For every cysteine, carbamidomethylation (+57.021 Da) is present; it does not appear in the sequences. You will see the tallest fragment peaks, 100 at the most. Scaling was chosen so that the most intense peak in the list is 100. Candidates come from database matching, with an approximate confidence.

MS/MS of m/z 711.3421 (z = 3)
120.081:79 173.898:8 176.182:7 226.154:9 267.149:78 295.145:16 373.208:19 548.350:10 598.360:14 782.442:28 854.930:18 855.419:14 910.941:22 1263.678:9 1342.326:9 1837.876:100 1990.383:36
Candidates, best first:
1. FFENAMEESHKPSPKPEK, probability 90%
Formula: C95H142N24O30S; Calculated mass: 2131.0044 Da; Precursor mass error: +0.0 ppm; Cleavages seen: 6 of 17; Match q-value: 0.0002; Precursor neutral mass: 2131.004 Da; Residues the ladder does not order: N4-E7, E8-K11, P12-S13, P14-K15, P16-K18
Peak assignments: y16 at 1837.876, imm(F) at 120.081, a2 at 267.149, y7 at 782.442, y16-NH3(2+) at 910.941, y3 at 373.208, y15(2+) at 854.930, b2 at 295.145, y5 at 598.360, y11 at 1263.678, internal KP at 226.154

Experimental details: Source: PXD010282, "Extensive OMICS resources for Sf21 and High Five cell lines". Species in the dataset: Spodoptera frugiperda and Trichoplusia ni. Conditions of this sample: strain: High Five; material: cells; extract: tryptic peptides, high pH reversed-phase prefractionated; method: MaxQuant Andromeda peak list, HCD FTMS. Protease for the digest: trypsin. Multiply charged fragments may be listed at their singly charged m/z, since the data were charge-deconvoluted.